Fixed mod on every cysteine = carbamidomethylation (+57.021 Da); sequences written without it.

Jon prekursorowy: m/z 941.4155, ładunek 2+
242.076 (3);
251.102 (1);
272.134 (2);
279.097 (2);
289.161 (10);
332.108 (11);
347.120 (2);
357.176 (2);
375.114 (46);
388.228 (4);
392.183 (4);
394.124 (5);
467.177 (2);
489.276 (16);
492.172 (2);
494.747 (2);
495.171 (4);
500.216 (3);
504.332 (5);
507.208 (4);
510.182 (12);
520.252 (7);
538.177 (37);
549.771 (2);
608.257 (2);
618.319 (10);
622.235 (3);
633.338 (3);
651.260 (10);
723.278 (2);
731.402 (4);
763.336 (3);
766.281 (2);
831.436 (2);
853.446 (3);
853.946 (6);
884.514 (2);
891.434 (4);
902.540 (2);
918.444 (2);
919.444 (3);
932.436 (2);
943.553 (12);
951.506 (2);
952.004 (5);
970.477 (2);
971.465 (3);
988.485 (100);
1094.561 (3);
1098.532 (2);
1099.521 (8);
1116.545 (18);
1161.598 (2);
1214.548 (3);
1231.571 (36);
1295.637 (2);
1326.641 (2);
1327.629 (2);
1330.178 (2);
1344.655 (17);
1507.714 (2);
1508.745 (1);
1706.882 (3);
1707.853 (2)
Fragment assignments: 289.16: y2, 388.23: y3, 489.28: y4, 618.32: y5, 731.40: y6, 891.43: y7, 988.49: y8, 494.75: y8 2+, 1116.55: y9, 1231.57: y10, 1344.66: y11, 1507.71: y12, 375.11: b3, 538.18: b4, 651.26: b5, 766.28: b6, 272.13: y2-NH3, 970.48: y8-H2O, 971.47: y8-NH3, 1098.53: y9-H2O, 1099.52: y9-NH3, 549.77: y9-H2O 2+, 1214.55: y10-NH3, 1326.64: y11-H2O, 1327.63: y11-NH3, 242.08: b2-H2O, 347.12: a3, 510.18: a4, 251.10: int(DY-CO), 279.10: int(DY), 357.18: int(LDQ), 392.18: int(DYL), 394.12: int(DDY), 500.22: int(PCLE), 507.21: int(DDYL)
Ranked matches:
1. [Carbamyl]-TDDYLDQPCLETVNR (99%)
PTMs: carbamylation on the N-terminus
Calculated monoisotopic mass: 1880.8211 Da
Intensity explained: 79%
Protein match: Rab GDP dissociation inhibitor alpha (GDI1, P31150)
Position in protein: 194-208
Organism: Homo sapiens
Measured neutral mass: 1880.816 Da

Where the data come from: Biological source: Homo sapiens. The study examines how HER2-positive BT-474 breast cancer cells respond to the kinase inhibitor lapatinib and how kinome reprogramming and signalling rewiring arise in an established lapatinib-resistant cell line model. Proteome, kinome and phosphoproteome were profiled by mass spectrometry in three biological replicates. Digest: trypsin. Peptide fragmentation: HCD.